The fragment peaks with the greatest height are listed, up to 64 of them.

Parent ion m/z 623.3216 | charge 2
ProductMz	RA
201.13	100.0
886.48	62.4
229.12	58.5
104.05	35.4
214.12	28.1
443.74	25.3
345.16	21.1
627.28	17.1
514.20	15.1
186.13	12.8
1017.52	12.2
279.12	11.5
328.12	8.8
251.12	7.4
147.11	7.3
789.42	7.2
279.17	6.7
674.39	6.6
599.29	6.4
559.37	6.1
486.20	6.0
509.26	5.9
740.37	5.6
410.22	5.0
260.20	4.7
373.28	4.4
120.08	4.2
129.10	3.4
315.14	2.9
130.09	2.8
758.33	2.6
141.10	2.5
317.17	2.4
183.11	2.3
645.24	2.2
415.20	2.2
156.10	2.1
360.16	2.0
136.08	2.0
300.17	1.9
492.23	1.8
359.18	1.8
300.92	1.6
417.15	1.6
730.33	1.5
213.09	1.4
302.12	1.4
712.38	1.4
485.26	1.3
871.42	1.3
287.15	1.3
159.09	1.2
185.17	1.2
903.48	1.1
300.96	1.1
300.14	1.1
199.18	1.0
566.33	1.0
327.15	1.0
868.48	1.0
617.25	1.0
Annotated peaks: y1 +K 147.11, y2 +I 260.20, y3 +I 373.28, y4 +W 559.37, y5 +D 674.39, y6 +D 789.42, y7 +P 886.48, y7++ 443.74, y8 +M 1017.52, y8++ 509.26, b2 +DI 229.12, b3 +M 360.16, y1-H2O 129.10, y1-NH3 130.09, y7-H2O 868.48, a2 201.13, int PD 213.09, int WI 300.17, int DW 302.12, int PDD 328.12, int DWI 415.20, int PDDW 514.20, int PDDWI 627.28, int PDDWII 740.37, imm M 104.05, imm W 159.09
Best hit: DIMPDDWIIK
Est. probability: 0.99
Alternative assignments: none close
Mods: none; Elemental formula: C57H88N12O17S; Precursor mass error: +14.1 ppm; Backbone bonds with an ion: 8 of 9; Measured neutral mass: 1244.629 Da

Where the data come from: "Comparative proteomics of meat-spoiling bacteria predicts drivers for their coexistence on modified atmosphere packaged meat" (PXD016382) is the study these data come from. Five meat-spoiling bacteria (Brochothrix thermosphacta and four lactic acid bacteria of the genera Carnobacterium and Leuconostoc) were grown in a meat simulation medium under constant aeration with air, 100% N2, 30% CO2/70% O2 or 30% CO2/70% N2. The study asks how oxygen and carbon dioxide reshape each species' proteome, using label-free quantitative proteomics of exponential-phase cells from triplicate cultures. Sample conditions: material: bacterial cells; medium: meat simulation medium; time: exponential growth phase. Peptides were generated by digestion with trypsin. Recorded with HCD fragmentation (instrument: Q Exactive HF-X).